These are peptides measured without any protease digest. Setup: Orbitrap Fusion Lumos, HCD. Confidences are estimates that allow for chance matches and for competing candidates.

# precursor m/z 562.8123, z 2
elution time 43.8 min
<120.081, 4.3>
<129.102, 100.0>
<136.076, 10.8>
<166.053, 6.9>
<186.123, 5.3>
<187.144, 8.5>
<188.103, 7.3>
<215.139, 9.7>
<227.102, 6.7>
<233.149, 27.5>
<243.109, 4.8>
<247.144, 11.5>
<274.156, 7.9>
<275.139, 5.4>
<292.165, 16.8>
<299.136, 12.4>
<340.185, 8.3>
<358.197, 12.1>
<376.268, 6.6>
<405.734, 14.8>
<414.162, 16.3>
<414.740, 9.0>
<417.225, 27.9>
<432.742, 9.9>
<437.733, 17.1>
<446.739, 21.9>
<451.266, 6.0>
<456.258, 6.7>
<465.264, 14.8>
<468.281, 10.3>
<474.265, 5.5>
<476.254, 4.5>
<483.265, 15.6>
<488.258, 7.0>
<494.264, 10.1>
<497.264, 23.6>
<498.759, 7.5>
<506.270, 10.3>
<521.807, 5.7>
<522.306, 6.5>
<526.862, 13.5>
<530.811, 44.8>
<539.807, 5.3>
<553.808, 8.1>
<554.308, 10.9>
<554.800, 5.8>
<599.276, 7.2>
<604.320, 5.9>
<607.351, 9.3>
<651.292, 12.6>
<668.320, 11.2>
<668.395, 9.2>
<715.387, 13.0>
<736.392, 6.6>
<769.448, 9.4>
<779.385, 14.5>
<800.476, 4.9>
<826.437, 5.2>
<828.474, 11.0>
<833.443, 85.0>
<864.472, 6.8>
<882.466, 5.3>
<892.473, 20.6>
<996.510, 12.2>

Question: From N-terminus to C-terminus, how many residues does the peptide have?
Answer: It contains 9 residues.

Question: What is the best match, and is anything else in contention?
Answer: RPYSM(ox)KLTI
How sure: high

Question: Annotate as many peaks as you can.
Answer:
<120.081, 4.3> n/a
<129.102, 100.0> n/a
<136.076, 10.8> immonium Y
<166.053, 6.9> n/a
<186.123, 5.3> n/a
<187.144, 8.5> n/a
<188.103, 7.3> n/a
<215.139, 9.7> y2-H2O
<227.102, 6.7> n/a
<233.149, 27.5> y2
<243.109, 4.8> n/a
<247.144, 11.5> n/a
<274.156, 7.9> n/a
<275.139, 5.4> n/a
<292.165, 16.8> n/a
<299.136, 12.4> n/a
<340.185, 8.3> n/a
<358.197, 12.1> n/a
<376.268, 6.6> n/a
<405.734, 14.8> n/a
<414.162, 16.3> n/a
<414.740, 9.0> n/a
<417.225, 27.9> b3
<432.742, 9.9> n/a
<437.733, 17.1> b7-H2O++
<446.739, 21.9> b7++
<451.266, 6.0> n/a
<456.258, 6.7> n/a
<465.264, 14.8> n/a
<468.281, 10.3> n/a
<474.265, 5.5> n/a
<476.254, 4.5> int(SM(ox)KL)
<483.265, 15.6> n/a
<488.258, 7.0> b8-H2O++
<494.264, 10.1> n/a
<497.264, 23.6> b8++
<498.759, 7.5> n/a
<506.270, 10.3> n/a
<521.807, 5.7> n/a
<522.306, 6.5> n/a
<526.862, 13.5> n/a
<530.811, 44.8> precursor-CH4SO++
<539.807, 5.3> n/a
<553.808, 8.1> precursor-H2O++
<554.308, 10.9> precursor-H2O++ M+1
<554.800, 5.8> n/a
<599.276, 7.2> n/a
<604.320, 5.9> n/a
<607.351, 9.3> n/a
<651.292, 12.6> b5
<668.320, 11.2> n/a
<668.395, 9.2> n/a
<715.387, 13.0> b6-CH4SO
<736.392, 6.6> n/a
<769.448, 9.4> n/a
<779.385, 14.5> b6
<800.476, 4.9> n/a
<826.437, 5.2> n/a
<828.474, 11.0> b7-CH4SO
<833.443, 85.0> n/a
<864.472, 6.8> a7
<882.466, 5.3> n/a
<892.473, 20.6> b7
<996.510, 12.2> n/a
Further peaks fit a co-eluting peptide: KYPEIKSLM(ox) (2+, m/z 562.81): y1 = 166.053; b2 = 292.165; y4 = 494.264; y5 = 607.351; y6 = 736.392; y7 = 833.443; y8 = 996.510